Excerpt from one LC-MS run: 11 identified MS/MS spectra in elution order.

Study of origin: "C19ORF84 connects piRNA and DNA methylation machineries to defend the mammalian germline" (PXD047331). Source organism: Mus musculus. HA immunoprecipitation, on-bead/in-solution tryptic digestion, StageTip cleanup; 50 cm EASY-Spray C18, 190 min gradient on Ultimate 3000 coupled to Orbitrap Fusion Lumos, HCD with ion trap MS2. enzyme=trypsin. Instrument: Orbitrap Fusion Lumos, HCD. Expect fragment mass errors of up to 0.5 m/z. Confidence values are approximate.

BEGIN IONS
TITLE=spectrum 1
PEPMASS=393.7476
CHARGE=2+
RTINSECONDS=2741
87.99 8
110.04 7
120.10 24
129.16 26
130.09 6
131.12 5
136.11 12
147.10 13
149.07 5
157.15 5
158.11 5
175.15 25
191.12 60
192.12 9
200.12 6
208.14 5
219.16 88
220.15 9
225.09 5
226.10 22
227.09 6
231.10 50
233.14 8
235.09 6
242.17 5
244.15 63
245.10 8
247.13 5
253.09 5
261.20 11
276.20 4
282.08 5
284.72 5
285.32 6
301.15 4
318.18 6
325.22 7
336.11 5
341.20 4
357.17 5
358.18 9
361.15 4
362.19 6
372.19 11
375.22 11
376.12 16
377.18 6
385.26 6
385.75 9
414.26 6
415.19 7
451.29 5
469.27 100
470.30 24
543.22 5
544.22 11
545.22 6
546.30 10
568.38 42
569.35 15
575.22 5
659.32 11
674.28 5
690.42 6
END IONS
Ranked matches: {"AFVPKPK": 0.99}
Taxon: Mus musculus; Precursor neutral mass: 785.481 Da
Fragment matches:
  147.10 y1
  244.15 y2
  372.19 y3
  469.27 y4
  568.38 y5
  284.72 y5^2
  358.18 y6^2
  219.16 b2
  318.18 b3
  415.19 b4
  543.22 b5
  129.16 y1-18
  226.10 y2-18
  451.29 y4-18
  191.12 a2
  120.10 immonium F
  470.30 y4 M+1
  569.35 y5 M+1

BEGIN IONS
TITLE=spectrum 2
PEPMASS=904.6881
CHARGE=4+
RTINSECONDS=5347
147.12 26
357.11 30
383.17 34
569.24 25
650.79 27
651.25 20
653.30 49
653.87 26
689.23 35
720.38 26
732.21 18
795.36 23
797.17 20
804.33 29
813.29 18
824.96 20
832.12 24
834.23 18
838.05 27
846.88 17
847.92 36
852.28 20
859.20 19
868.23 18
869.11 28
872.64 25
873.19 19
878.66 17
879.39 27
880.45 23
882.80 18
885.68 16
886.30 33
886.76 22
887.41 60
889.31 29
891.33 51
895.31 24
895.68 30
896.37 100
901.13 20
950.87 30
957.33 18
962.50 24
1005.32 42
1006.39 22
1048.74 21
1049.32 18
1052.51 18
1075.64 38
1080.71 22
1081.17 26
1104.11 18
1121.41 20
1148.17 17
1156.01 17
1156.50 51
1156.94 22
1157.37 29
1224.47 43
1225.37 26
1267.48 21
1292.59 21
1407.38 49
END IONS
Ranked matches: {"GASC[Carbamidomethyl]SGEEEGARLPEGKPVQVATPM[Oxidation]VASSEAVAAEK": 0.90}
Taxon: Mus musculus; Precursor neutral mass: 3614.723 Da
Fragment matches:
  147.12 y1
  804.33 y8
  891.33 y9
  962.50 y10
  950.87 y19^2
  1156.94 y23^2
  1081.17 y32^3
  1156.01 b23^2
  885.68 b26^3
  889.31 b9-18

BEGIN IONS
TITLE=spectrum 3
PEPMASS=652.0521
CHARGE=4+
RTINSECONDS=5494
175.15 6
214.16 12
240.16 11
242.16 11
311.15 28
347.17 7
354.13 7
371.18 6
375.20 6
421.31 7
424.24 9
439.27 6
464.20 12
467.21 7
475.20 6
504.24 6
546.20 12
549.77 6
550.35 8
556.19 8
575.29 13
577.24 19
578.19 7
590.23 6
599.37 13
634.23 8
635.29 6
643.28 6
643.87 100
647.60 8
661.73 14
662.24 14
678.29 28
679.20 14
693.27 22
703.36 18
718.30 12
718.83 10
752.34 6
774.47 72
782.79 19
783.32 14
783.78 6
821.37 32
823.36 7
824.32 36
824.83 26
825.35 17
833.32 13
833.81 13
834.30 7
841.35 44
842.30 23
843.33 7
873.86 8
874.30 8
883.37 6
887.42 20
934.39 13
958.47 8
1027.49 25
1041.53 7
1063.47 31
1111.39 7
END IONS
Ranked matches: {"M[Oxidation]YSHPLHNDPNLETVYTLC[Carbamidomethyl]ER": 0.99}
Precursor neutral mass: 2604.179 Da
Fragment matches:
  175.15 y1
  464.20 y3
  577.24 y4
  678.29 y5
  841.35 y6
  421.31 y6^2
  1041.53 y8
  311.15 b2
  1111.39 b9
  661.73 b11^2
  718.30 b12^2
  782.79 b13^2
  833.81 b14^2
  823.36 y6-18
  873.86 b15-18^2
  556.19 b9^2 or b14^3
  824.32 b14-18^2 or y6-17
  647.60 precursor-18^4
  578.19 y4 M+1
  679.20 y5 M+1
  842.30 y6 M+1

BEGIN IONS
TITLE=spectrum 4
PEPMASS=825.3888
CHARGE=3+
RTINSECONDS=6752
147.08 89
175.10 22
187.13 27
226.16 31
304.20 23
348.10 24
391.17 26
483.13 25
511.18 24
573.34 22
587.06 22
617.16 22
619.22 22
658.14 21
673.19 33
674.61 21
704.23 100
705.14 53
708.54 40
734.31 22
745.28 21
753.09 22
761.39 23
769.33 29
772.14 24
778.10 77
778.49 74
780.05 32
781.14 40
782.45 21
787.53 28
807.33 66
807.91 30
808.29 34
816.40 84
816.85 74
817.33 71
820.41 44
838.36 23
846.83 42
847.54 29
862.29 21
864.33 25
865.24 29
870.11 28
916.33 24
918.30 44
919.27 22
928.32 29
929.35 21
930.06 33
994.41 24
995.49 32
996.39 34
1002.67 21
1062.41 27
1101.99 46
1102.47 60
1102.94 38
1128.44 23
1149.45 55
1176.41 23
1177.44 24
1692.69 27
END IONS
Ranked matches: {"SAIPSYYPQQYEETLSNQAER": 0.99}
Precursor neutral mass: 2473.145 Da
Fragment matches:
  175.10 y1
  304.20 y2
  617.16 y5
  704.23 y6
  918.30 y8
  1176.41 y10
  734.31 y12^2
  1692.69 y14
  846.83 y14^2
  928.32 y15^2
  1102.47 y18^2
  619.22 b6
  782.45 b7
  778.49 b13^2
  820.41 b14-18^2
  838.36 y14-17^2 or y14-18^2
  705.14 y6 M+1
  919.27 y8 M+1

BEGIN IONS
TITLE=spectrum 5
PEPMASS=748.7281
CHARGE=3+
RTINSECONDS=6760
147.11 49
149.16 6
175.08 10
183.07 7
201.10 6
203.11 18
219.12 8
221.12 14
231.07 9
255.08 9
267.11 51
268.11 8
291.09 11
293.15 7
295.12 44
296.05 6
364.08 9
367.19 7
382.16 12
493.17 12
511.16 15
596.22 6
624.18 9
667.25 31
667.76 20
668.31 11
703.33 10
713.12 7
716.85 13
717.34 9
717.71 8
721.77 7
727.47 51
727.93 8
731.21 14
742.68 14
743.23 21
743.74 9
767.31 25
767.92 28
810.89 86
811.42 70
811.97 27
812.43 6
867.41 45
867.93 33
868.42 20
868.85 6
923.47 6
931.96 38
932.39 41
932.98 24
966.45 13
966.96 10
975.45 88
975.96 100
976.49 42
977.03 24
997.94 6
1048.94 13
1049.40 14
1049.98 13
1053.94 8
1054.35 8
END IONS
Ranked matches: {"M[Oxidation]FSELSTVGSTGIRPTYILR": 0.99}
Taxon: Mus musculus; Precursor neutral mass: 2243.162 Da
Fragment matches:
  175.08 y1
  201.10 y3^2
  667.25 y12^2
  716.85 y13^2
  767.92 y14^2
  810.89 y15^2
  867.41 y16^2
  932.39 y17^2
  975.96 y18^2
  1049.40 y19^2
  295.12 b2
  382.16 b3
  511.16 b4
  624.18 b5
  364.08 b3-18
  493.17 b4-18
  267.11 a2
  596.22 a5
  742.68 precursor-18^3

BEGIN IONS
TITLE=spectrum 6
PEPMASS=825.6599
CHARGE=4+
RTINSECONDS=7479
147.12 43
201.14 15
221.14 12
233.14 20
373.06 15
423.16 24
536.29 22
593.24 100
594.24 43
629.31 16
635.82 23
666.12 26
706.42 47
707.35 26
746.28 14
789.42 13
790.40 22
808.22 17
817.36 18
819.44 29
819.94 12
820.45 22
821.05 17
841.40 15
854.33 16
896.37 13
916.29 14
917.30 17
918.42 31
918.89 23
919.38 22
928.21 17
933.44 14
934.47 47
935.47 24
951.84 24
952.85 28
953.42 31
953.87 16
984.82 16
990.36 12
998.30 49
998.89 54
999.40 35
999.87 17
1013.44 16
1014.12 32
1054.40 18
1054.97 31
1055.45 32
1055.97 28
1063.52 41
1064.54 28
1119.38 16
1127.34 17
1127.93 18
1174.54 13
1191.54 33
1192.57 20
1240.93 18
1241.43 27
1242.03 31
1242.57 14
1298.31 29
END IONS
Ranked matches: {"KTPSQEGLPLEHM[Oxidation]AGDQC[Carbamidomethyl]IQEDLLGLTFR": 0.90}
Taxon: Mus musculus; Precursor neutral mass: 3298.610 Da
Fragment matches:
  423.16 y3
  536.29 y4
  593.24 y5
  706.42 y6
  819.44 y7
  934.47 y8
  1063.52 y9
  1191.54 y10
  841.40 b8
  998.89 b18^2
  666.12 b18^3
  1055.45 b19^2
  1119.38 b20^2
  1241.43 b22^2
  854.33 y14^2 or b16^2
  918.42 y16^2 or b17^2
  1174.54 y10-17 or b21-18^2
  594.24 y5 M+1
  707.35 y6 M+1
  935.47 y8 M+1
  1064.54 y9 M+1
  1192.57 y10 M+1

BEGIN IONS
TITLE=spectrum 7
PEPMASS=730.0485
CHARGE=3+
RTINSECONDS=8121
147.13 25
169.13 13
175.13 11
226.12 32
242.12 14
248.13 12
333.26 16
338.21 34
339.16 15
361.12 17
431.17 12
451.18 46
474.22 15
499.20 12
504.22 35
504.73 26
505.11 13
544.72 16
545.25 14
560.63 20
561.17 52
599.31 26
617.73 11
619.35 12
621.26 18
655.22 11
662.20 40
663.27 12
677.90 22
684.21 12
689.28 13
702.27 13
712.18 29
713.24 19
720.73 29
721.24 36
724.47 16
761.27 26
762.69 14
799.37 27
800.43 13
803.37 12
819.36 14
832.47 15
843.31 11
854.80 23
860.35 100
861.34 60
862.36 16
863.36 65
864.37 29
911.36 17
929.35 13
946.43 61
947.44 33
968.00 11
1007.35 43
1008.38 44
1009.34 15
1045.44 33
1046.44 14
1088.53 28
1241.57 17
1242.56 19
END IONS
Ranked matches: {"ASAFALQEQPVVNAVIDDATK via the M+1 peak": 0.85, "another sequence or form": 0.15}
Precursor neutral mass: 2187.124 Da (M+1 peak)
Fragment matches:
  147.13 y1
  248.13 y2
  662.20 y6
  761.27 y7
  832.47 y8
  946.43 y9
  1045.44 y10
  561.17 b6
  689.28 b7
  621.26 y12^2 or b12^2
  929.35 b9-17 or y9-17
  1241.57 y12 or b12
  663.27 y6 M+1
  947.44 y9 M+1
  1046.44 y10 M+1

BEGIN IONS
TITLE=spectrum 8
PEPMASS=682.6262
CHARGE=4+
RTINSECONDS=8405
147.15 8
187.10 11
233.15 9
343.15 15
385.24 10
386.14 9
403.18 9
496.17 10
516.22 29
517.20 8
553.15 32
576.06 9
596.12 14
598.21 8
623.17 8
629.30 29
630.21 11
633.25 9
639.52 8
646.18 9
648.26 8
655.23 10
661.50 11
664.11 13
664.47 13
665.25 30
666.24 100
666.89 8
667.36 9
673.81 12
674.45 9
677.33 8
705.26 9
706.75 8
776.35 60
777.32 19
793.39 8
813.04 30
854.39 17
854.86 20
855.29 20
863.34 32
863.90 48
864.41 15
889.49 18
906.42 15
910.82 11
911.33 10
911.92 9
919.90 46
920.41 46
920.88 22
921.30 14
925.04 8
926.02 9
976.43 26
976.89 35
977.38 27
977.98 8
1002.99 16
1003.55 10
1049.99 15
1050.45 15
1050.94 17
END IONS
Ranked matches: {"RLPEVQGVFDRDPDTLLFLLQQK": 0.99}
Taxon: Mus musculus; Precursor neutral mass: 2726.476 Da
Fragment matches:
  147.15 y1
  403.18 y3
  516.22 y4
  629.30 y5
  776.35 y6
  889.49 y7
  925.04 y15^2
  1002.99 y17^2
  496.17 b4
  813.04 b14^2
  863.90 b15^2
  919.90 b16^2
  976.89 b17^2
  1049.99 b18^2
  854.39 b15-18^2
  517.20 y4 M+1
  630.21 y5 M+1
  777.32 y6 M+1

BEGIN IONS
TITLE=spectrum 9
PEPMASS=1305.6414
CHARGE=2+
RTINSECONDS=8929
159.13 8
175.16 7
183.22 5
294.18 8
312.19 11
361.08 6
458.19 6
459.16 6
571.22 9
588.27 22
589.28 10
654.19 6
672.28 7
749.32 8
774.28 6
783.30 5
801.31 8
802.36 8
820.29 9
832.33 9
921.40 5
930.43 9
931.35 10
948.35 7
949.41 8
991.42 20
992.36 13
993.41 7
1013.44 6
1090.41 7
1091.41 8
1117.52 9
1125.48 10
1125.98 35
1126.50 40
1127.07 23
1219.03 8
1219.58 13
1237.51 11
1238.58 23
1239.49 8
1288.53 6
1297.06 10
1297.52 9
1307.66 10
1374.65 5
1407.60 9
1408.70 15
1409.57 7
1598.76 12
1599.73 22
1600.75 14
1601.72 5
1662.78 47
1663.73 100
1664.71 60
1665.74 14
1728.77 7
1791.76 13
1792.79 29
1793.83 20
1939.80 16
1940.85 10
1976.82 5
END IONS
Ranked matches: {"SSWPLTFEPSAGIFVGNAGAM[Oxidation]GLER": 0.99}
Taxon: Mus musculus; Precursor neutral mass: 2609.268 Da
Fragment matches:
  749.32 y7
  820.29 y8
  991.42 y10
  1090.41 y11
  1237.51 y12
  1407.60 y14
  783.30 y16^2
  1662.78 y17
  832.33 y17^2
  1791.76 y18
  1125.98 y22^2
  1219.03 y23^2
  361.08 b3
  458.19 b4
  571.22 b5
  672.28 b6
  948.35 b8
  1219.58 y12-18
  774.28 y16-18^2
  654.19 b6-18
  801.31 b7-18
  930.43 b8-18
  802.36 y8-18 or b7-17
  1297.52 precursor-17^2
  159.13 immonium W
  992.36 y10 M+1

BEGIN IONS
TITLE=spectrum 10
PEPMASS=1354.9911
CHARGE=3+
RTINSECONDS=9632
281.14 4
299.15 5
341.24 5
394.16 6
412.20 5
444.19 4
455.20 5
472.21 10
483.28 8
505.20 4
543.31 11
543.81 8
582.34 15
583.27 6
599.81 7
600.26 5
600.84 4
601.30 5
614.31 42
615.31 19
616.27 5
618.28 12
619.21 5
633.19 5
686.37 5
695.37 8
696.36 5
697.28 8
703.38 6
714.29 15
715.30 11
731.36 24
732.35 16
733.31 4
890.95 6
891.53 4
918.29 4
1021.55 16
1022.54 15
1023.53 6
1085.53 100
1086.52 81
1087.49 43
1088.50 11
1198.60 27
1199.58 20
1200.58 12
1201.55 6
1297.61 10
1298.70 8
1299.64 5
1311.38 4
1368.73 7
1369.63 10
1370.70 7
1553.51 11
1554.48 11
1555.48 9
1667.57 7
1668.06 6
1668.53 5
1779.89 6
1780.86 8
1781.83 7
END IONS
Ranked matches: {"YNLNLLPGM[Oxidation]SEDGVEYDDLEPNSLAVIPGM[Oxidation]GIPEQLK": 0.90}
Taxon: Mus musculus; Precursor neutral mass: 4061.951 Da
Fragment matches:
  614.31 y5
  1085.53 y10
  543.31 y10^2
  1198.60 y11
  599.81 y11^2
  1297.61 y12
  1368.73 y13
  505.20 b4
  618.28 b5
  731.36 b6
  1021.55 b18^2
  714.29 b6-17
  703.38 a6
  615.31 y5 M+1
  619.21 b5 M+1
  1086.52 y10 M+1
  1199.58 y11 M+1
  1298.70 y12 M+1

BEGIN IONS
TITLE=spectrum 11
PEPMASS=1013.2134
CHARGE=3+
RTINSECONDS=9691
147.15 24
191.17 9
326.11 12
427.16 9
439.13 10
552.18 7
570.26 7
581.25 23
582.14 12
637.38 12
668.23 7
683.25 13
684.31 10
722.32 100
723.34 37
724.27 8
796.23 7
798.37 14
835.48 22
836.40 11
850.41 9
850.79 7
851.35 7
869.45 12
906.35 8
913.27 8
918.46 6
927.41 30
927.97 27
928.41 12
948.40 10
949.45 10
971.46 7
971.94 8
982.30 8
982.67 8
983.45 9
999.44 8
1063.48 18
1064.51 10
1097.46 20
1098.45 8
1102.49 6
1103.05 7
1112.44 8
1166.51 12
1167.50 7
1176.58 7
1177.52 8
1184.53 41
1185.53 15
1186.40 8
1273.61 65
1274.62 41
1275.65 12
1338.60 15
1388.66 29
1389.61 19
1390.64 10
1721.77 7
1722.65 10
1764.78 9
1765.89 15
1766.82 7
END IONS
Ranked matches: {"KLAASVLDALDSPGPTLDPLDLLPYSEAR": 0.99}
Precursor neutral mass: 3036.618 Da
Fragment matches:
  722.32 y6
  835.48 y7
  948.40 y8
  1063.48 y9
  1176.58 y10
  1273.61 y11
  637.38 y11^2
  1388.66 y12
  850.41 y15^2
  927.41 y17^2
  971.46 y18^2
  570.26 b6
  683.25 b7
  798.37 b8
  869.45 b9
  982.67 b10
  1097.46 b11
  1184.53 b12
  1338.60 b14
  1764.78 b18
  1102.49 b22^2
  918.46 y17-18^2
  552.18 b6-18
  1166.51 b12-18
  723.34 y6 M+1
  836.40 y7 M+1
  1064.51 y9 M+1
  1098.45 b11 M+1
  1185.53 b12 M+1
  1274.62 y11 M+1
  1389.61 y12 M+1